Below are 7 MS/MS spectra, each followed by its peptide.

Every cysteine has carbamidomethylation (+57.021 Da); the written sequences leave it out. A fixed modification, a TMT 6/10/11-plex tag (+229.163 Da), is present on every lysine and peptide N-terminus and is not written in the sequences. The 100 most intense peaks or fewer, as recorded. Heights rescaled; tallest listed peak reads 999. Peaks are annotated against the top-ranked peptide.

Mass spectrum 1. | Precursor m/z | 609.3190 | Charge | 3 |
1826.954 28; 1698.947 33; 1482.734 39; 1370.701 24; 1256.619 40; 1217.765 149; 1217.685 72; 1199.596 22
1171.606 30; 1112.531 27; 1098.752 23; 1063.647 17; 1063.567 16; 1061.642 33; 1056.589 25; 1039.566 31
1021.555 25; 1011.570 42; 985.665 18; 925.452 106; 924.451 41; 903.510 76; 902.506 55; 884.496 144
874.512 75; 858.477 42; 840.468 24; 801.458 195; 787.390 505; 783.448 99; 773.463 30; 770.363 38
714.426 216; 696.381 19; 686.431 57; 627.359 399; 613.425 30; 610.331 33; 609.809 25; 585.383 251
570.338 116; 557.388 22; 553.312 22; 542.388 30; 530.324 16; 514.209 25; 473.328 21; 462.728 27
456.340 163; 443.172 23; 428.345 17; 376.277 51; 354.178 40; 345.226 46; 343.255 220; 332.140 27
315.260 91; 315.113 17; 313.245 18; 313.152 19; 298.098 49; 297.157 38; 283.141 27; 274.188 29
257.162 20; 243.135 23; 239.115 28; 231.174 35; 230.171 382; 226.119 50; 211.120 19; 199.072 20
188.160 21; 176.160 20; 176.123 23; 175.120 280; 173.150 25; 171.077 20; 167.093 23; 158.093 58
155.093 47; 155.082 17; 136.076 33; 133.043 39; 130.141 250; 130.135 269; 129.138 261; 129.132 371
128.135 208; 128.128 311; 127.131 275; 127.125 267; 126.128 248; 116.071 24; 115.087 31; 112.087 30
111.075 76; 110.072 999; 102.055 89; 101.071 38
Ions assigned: 101.071 imm Q, 102.055 imm E, 110.072 imm H, 111.075 imm H M+1, 112.087 imm R-NH3, 126.128 tag reporter, 127.125 tag reporter, 127.131 tag reporter, 128.128 tag reporter, 128.135 tag reporter, 129.132 tag reporter, 129.138 tag reporter, 130.135 tag reporter, 130.141 tag reporter, 133.043 imm C(cam), 155.082 int GP, 158.093 y(1)-NH3, 175.120 y(1), 176.123 y(1) M+1, 211.120 int TH-CO, 226.119 int PQ, 230.171 whole tag, 231.174 whole tag M+1, 239.115 int TH, 243.135 int IE, 257.162 y(2)-NH3, 274.188 y(2), 283.141 int GPQ, 297.157 int PQA, 298.098 int HC, 315.113 int CGP, 315.260 a(1), 343.255 b(1), 345.226 y(3), 354.178 int GPQA, 428.345 a(2), 443.172 int CGPQ, 456.340 b(2), 462.728 y(8) 2+, 553.312 y(5)-NH3, 557.388 a(3), 570.338 y(5), 585.383 b(3), 627.359 y(6), 686.431 a(4), 714.426 b(4), 770.363 y(7)-NH3, 773.463 a(5), 783.448 b(5)-H2O, 787.390 y(7), 801.458 b(5), 874.512 a(6), 884.496 b(6)-H2O, 902.506 b(6), 924.451 y(8), 1011.570 a(7), 1021.555 b(7)-H2O, 1039.566 b(7), 1112.531 y(10), 1171.606 a(8), 1199.596 b(8), 1256.619 b(9)
Peptide matches:
  IIEESTHCGPQAVR (prob. 99%)

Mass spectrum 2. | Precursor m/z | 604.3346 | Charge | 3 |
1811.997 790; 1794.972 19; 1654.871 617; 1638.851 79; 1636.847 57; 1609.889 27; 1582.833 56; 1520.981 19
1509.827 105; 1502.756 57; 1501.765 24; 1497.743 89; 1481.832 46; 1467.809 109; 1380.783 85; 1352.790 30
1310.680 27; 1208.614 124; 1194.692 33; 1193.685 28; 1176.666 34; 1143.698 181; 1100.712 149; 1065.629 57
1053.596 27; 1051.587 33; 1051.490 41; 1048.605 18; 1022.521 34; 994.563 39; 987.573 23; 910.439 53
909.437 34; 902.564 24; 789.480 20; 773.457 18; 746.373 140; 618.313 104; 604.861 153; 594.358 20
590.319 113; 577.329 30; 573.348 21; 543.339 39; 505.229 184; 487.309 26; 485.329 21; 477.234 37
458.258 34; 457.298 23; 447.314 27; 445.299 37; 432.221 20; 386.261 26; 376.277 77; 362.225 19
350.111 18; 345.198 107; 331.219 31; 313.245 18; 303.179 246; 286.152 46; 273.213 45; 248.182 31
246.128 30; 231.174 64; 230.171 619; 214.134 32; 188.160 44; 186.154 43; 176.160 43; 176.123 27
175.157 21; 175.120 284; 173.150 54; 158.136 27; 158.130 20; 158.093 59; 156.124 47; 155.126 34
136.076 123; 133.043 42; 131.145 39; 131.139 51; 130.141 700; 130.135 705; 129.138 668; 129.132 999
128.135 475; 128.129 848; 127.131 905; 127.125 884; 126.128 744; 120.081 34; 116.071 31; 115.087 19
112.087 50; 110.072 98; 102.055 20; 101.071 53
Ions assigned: 101.071 imm Q, 102.055 imm E, 112.087 imm R-NH3, 126.128 tag reporter, 127.125 tag reporter, 127.131 tag reporter, 128.129 tag reporter, 128.135 tag reporter, 129.132 tag reporter, 129.138 tag reporter, 130.135 tag reporter, 130.141 tag reporter, 131.139 tag reporter, 131.145 tag reporter, 133.043 imm C(cam), 136.076 imm Y, 158.093 y(1)-NH3, 175.120 y(1), 176.123 y(1) M+1, 230.171 whole tag, 231.174 whole tag M+1, 286.152 y(2)-NH3, 303.179 y(2), 345.198 b(1), 432.221 y(3), 477.234 a(2), 505.229 b(2), 590.319 a(3), 618.313 b(3), 746.373 b(4), 789.480 y(4), 902.564 y(5), 909.437 b(5), 1022.521 b(6), 1048.605 y(6)-NH3, 1065.629 y(6), 1176.666 y(7)-NH3, 1193.685 y(7), 1194.692 y(7) M+1
Peptide matches:
  DCIQYIKEQR (prob. 99%)

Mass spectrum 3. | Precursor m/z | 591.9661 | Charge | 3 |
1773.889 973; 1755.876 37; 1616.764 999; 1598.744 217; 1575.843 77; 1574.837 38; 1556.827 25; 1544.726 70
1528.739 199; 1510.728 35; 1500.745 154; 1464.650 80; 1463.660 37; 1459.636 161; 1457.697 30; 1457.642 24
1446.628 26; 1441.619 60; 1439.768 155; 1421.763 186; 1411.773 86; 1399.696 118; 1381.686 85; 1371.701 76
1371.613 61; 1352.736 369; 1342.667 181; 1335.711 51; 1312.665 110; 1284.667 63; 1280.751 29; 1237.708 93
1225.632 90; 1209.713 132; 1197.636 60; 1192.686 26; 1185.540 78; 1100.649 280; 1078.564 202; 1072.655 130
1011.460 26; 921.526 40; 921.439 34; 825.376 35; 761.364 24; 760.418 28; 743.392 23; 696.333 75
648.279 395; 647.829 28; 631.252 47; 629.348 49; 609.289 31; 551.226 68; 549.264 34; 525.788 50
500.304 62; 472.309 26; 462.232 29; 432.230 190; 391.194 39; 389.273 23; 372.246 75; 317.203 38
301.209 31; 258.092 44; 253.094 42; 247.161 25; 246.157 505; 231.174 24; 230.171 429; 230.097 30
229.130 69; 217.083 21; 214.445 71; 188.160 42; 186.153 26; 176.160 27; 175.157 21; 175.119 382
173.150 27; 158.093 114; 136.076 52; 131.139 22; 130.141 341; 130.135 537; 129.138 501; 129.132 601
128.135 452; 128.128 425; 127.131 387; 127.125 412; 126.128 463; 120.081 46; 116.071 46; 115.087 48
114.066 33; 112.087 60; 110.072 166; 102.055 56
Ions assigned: 102.055 imm E, 112.087 imm R-NH3, 120.081 imm F, 126.128 tag reporter, 127.125 tag reporter, 127.131 tag reporter, 128.128 tag reporter, 128.135 tag reporter, 129.132 tag reporter, 129.138 tag reporter, 130.135 tag reporter, 130.141 tag reporter, 131.139 tag reporter, 158.093 y(1)-NH3, 175.119 y(1), 229.130 y(2)-NH3, 230.171 whole tag, 231.174 whole tag M+1, 246.157 y(2), 247.161 y(2) M+1, 317.203 b(1), 432.230 b(2), 462.232 y(4), 549.264 y(5), 647.829 b(7)-H2O 2+, 696.333 y(6), 825.376 y(7), 1078.564 b(5), 1197.636 a(6), 1225.632 b(6), 1284.667 a(7), 1312.665 b(7), 1342.667 y(9), 1371.701 a(8), 1381.686 b(8)-H2O, 1399.696 b(8), 1457.697 y(10), 1500.745 a(9), 1510.728 b(9)-H2O, 1528.739 b(9), 1773.889 p
Peptide matches:
  SDCKEFSSEAR (prob. 99%)

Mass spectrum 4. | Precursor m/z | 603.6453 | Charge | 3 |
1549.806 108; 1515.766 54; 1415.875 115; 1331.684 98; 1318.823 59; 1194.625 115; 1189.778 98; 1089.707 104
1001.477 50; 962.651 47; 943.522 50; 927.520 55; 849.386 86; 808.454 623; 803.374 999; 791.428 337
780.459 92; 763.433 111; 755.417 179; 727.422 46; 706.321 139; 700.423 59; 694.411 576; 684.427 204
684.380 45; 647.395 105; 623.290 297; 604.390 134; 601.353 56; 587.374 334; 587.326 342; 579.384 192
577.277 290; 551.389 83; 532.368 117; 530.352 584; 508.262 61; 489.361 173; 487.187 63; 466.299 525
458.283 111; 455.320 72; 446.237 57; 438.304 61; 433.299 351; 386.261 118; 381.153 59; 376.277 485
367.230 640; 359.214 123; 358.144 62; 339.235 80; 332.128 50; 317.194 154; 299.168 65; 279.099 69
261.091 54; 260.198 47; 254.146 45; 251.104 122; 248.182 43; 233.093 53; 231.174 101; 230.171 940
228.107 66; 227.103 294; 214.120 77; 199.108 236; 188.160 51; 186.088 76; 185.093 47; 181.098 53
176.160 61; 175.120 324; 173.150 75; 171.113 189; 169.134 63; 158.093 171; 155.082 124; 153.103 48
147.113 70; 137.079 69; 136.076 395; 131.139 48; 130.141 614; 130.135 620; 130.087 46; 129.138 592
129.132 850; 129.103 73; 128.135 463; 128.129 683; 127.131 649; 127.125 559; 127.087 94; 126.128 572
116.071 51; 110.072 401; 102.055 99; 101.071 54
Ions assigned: 102.055 imm E, 110.072 imm H, 126.128 tag reporter, 127.125 tag reporter, 127.131 tag reporter, 128.129 tag reporter, 128.135 tag reporter, 129.132 tag reporter, 129.138 tag reporter, 130.135 tag reporter, 130.141 tag reporter, 131.139 tag reporter, 158.093 y(1)-NH3, 175.120 y(1), 230.171 whole tag, 231.174 whole tag M+1, 317.194 y(3), 332.128 int MEA, 339.235 a(1), 358.144 int PEM, 367.230 b(1), 438.304 a(2), 446.237 y(4), 466.299 b(2), 487.187 int PEME, 551.389 a(3), 577.277 y(5), 579.384 b(3), 694.411 b(4), 706.321 y(6), 780.459 a(5), 791.428 b(5)-NH3, 803.374 y(7), 808.454 b(5), 1001.477 y(9)
Peptide matches:
  HVLDNPTPEMEAAR (prob. 99%)

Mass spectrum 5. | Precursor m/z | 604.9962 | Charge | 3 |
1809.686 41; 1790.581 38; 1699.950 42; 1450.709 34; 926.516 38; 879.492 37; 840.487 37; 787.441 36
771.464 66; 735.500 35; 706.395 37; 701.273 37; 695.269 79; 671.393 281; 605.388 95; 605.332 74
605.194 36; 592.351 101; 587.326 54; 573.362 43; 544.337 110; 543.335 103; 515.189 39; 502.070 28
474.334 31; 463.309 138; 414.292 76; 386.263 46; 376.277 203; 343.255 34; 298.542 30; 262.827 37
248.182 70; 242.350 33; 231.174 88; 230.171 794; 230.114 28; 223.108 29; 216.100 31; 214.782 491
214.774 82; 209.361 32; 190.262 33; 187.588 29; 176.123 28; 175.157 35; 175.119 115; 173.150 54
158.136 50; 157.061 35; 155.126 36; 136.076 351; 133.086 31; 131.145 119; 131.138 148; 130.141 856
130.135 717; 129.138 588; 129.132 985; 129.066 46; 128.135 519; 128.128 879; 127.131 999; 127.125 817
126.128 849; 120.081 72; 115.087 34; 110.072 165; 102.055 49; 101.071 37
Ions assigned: 101.071 imm Q, 102.055 imm E, 126.128 tag reporter, 127.125 tag reporter, 127.131 tag reporter, 128.128 tag reporter, 128.135 tag reporter, 129.132 tag reporter, 129.138 tag reporter, 130.135 tag reporter, 130.141 tag reporter, 131.138 tag reporter, 131.145 tag reporter, 136.076 imm Y, 230.171 whole tag, 231.174 whole tag M+1, 343.255 b(1), 376.277 y(1), 414.292 b(2), 463.309 y(2), 543.335 b(3), 592.351 y(3), 671.393 b(4), 706.395 y(4), 926.516 b(7)-H2O
Peptide matches:
  LAEQVSSYNESK (prob. 99%)

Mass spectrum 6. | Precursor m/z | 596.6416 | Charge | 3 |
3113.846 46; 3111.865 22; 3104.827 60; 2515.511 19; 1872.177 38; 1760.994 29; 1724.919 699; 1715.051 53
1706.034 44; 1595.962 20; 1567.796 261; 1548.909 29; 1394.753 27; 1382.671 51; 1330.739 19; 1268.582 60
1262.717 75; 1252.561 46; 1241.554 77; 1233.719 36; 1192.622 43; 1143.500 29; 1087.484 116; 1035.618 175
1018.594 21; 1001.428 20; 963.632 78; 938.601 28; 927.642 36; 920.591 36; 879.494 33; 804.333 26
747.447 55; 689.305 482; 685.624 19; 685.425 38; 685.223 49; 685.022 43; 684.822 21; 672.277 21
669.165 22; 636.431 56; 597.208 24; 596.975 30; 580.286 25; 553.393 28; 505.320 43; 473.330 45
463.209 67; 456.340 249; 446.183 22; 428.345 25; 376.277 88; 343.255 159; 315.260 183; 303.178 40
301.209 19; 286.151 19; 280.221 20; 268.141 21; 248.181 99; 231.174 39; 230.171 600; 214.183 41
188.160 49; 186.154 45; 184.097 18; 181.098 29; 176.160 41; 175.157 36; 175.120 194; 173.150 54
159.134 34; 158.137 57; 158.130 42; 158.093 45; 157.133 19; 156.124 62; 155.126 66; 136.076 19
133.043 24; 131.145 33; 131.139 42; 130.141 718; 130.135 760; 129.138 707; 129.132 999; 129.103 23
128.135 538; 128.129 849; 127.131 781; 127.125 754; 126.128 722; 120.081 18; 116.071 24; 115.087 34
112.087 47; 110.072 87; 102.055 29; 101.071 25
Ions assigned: 101.071 imm Q, 102.055 imm E, 112.087 imm R-NH3, 126.128 tag reporter, 127.125 tag reporter, 127.131 tag reporter, 128.129 tag reporter, 128.135 tag reporter, 129.132 tag reporter, 129.138 tag reporter, 130.135 tag reporter, 130.141 tag reporter, 131.139 tag reporter, 131.145 tag reporter, 133.043 imm C(cam), 158.093 y(1)-NH3, 175.120 y(1), 230.171 whole tag, 231.174 whole tag M+1, 286.151 y(2)-NH3, 303.178 y(2), 315.260 a(1), 343.255 b(1), 428.345 a(2), 446.183 y(3)-NH3, 456.340 b(2), 463.209 y(3), 553.393 b(3), 636.431 b(4)-CH4SO, 672.277 y(5)-NH3, 689.305 y(5), 804.333 y(6), 920.591 b(7)-CH4SO, 1035.618 b(8)-CH4SO, 1268.582 y(11)-CH4SO
Peptide matches:
  ILPM[+15.9949]AGRDPECQR (prob. 99%)

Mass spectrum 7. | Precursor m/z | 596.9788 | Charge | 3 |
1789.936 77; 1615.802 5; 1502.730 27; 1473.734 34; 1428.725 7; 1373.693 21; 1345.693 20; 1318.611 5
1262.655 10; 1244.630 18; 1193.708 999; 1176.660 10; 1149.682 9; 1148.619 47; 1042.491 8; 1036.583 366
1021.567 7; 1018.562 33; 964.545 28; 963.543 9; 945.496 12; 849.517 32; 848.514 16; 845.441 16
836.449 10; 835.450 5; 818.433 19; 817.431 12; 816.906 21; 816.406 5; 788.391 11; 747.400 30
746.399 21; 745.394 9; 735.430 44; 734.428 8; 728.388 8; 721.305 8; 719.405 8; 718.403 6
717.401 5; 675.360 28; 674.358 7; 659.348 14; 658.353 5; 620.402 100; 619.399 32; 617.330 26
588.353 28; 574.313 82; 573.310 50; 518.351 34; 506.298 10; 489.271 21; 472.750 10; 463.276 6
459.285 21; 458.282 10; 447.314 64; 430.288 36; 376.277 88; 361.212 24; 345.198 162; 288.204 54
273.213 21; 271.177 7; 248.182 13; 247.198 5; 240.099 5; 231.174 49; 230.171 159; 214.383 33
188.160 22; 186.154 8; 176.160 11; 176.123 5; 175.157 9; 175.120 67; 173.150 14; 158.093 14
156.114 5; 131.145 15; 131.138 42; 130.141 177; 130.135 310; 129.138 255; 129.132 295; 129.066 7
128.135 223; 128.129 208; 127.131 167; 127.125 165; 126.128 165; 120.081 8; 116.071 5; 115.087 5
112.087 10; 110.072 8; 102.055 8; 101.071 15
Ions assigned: 101.071 imm Q, 102.055 imm E, 112.087 imm R-NH3, 126.128 tag reporter, 127.125 tag reporter, 127.131 tag reporter, 128.129 tag reporter, 128.135 tag reporter, 129.132 tag reporter, 129.138 tag reporter, 130.135 tag reporter, 130.141 tag reporter, 131.138 tag reporter, 131.145 tag reporter, 158.093 y(1)-NH3, 175.120 y(1), 176.123 y(1) M+1, 230.171 whole tag, 231.174 whole tag M+1, 271.177 y(2)-NH3, 288.204 y(2), 361.212 b(1), 472.750 y(7) 2+, 489.271 b(2), 617.330 b(3), 659.348 y(5), 788.391 y(6), 845.441 b(5), 1042.491 y(8)-NH3, 1244.630 b(8), 1428.725 y(11)
Peptide matches:
  MQQLDRENQELR (prob. 90%)

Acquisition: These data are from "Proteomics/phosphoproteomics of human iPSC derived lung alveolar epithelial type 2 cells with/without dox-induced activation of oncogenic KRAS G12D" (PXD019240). The sample was sourced from Homo sapiens. The enzyme used for digestion was trypsin. Recorded on Q Exactive HF-X. Peaks come from MaxQuant's processed lists, in which most multiply charged fragments are given as 1+.